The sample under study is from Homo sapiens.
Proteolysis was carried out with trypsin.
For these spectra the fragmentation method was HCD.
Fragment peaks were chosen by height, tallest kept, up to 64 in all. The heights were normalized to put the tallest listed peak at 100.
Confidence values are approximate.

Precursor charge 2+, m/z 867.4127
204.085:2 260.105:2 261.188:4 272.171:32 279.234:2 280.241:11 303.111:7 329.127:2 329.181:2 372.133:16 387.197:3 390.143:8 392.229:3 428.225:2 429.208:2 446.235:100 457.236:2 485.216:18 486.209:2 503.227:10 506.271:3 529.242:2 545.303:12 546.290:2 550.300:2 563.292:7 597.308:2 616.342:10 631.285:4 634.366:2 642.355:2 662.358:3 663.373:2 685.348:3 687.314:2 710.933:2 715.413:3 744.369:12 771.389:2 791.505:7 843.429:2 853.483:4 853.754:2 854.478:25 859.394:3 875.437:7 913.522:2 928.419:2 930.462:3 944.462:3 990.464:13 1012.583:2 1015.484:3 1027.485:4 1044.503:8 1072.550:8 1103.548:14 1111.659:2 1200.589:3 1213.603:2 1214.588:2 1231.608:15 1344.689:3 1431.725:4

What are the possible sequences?
(+43.01)-MQSLQLDC(+57.02)VAVPSSR
Match confidence: 0.90

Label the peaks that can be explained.
446.235 (y4+) | 545.303 (y5+) | 616.342 (y6+) | 715.413 (y7+) | 875.437 (y8+) | 990.464 (y9+) | 1103.548 (y10+) | 1231.608 (y11+) | 1344.689 (y12+) | 1431.725 (y13+) | 303.111 (b2+) | 390.143 (b3+) | 503.227 (b4+) | 631.285 (b5+) | 744.369 (b6+) | 859.394 (b7+) | 428.225 (y4-H2O+) | 429.208 (y4-NH3+) | 1213.603 (y11-H2O+) | 1214.588 (y11-NH3+) | 771.389 (y14-H2O++) | 372.133 (b3-H2O+) | 485.216 (b4-H2O+) | 260.105 (internal C(+57.02)V) | 329.181 (internal QSL) | 457.236 (internal QSLQ)